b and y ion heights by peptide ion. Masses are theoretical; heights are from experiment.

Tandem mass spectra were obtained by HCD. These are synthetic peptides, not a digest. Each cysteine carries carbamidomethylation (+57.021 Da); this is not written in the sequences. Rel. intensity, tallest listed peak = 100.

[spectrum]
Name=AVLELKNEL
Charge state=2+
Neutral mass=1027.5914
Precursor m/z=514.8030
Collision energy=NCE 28
Ion m/z	I(rel)	ion
132.102	18	y1
171.113	100	b2
261.145	1	y2
284.197	23	b3
308.687	1	y5 2+
373.208	1	y6 2+
375.187	7	y3
384.734	1	b7 2+
413.239	13	b4
429.750	34	y7 2+
449.256	2	b8 2+
479.284	2	y8 2+
503.282	35	y4
526.324	4	b5
616.366	76	y5
654.419	2	b6
745.409	55	y6
768.461	4	b7
858.493	83	y7
897.504	12	b8
957.562	1	y8

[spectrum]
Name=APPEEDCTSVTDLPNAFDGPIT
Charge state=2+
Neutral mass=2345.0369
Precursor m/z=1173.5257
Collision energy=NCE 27
Ion m/z	I(rel)	ion
169.097	2	b2
330.202	23	y3
387.224	20	y4
395.193	2	b4
502.251	14	y5
524.235	6	b5
639.262	4	b6
649.319	16	y6
720.356	5	y7
799.293	6	b7
900.340	11	b8
931.452	100	y9
987.372	10	b9
1044.536	13	y10
1086.441	35	b10
1159.563	2	y11
1187.489	9	b11
1260.611	11	y12
1302.515	33	b12
1415.599	68	b13
1626.695	3	b15
1697.732	7	b16
1844.801	5	b17
1959.828	5	b18

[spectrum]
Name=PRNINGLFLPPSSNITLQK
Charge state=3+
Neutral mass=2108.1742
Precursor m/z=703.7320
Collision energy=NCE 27
Ion m/z	I(rel)	ion
147.113	4	y1
275.171	1	y2
298.169	1	b5 2+
326.680	1	b6 2+
383.222	5	b7 2+
456.756	9	b8 2+
489.303	2	y4
494.277	6	y9 2+
513.298	2	b9 2+
542.803	100	y10 2+
561.825	2	b10 2+
595.331	2	b5
599.346	2	y11 2+
652.353	5	b6
716.430	1	y6
765.437	19	b7
803.462	1	y7
890.494	3	y8
912.505	37	b8
987.547	23	y9
1025.589	46	b9
1084.600	60	y10
1197.684	3	y11

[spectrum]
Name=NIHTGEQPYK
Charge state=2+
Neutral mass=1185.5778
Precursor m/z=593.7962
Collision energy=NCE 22
Ion m/z	I(rel)	ion
147.113	4	y1
228.134	9	b2
365.193	17	b3
407.229	9	y3
439.212	1	b8 2+
466.241	9	b4
480.233	100	y8 2+
520.743	1	b9 2+
523.262	1	b5
535.287	5	y4
536.775	7	y9 2+
652.305	5	b6
664.330	1	y5
721.352	12	y6
780.363	9	b7
822.399	26	y7
959.458	25	y8
1040.480	5	b9

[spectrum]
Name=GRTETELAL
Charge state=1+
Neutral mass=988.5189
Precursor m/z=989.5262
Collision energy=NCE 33
Ion m/z	I(rel)	ion
203.139	5	y2
214.130	30	b2
315.178	15	b3
316.223	3	y3
444.220	58	b4
545.268	18	b5
674.310	100	b6
787.394	32	b7
858.432	59	b8
932.505	6	y8

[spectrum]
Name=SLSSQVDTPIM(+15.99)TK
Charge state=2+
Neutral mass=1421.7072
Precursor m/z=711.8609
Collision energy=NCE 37
Ion m/z	I(rel)	ion
147.113	8	y1
201.123	88	b2
248.160	18	y2
288.155	23	b3
353.694	1	y6 2+
375.187	3	b4
395.196	52	y3
503.246	4	b5
508.280	10	y4
602.314	3	b6
605.333	100	y5
706.380	45	y6
821.407	47	y7
920.476	31	y8
1048.534	4	y9
1135.566	5	y10
1222.598	7	y11

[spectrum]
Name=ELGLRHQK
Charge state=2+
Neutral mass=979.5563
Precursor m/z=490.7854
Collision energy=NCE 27
Ion m/z	I(rel)	ion
147.113	82	y1
275.171	17	y2
369.722	37	y6 2+
417.733	35	b7 2+
426.264	100	y7 2+
706.399	38	b6
738.437	92	y6
834.458	22	b7

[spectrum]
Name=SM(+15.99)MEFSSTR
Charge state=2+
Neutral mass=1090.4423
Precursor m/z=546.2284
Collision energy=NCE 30
Ion m/z	I(rel)	ion
175.119	10	y1
235.075	41	b2
276.167	1	y2
363.199	6	y3
366.115	9	b3
450.231	21	y4
495.158	5	b4
502.712	5	y8 2+
597.299	50	y5
726.342	44	y6
857.382	100	y7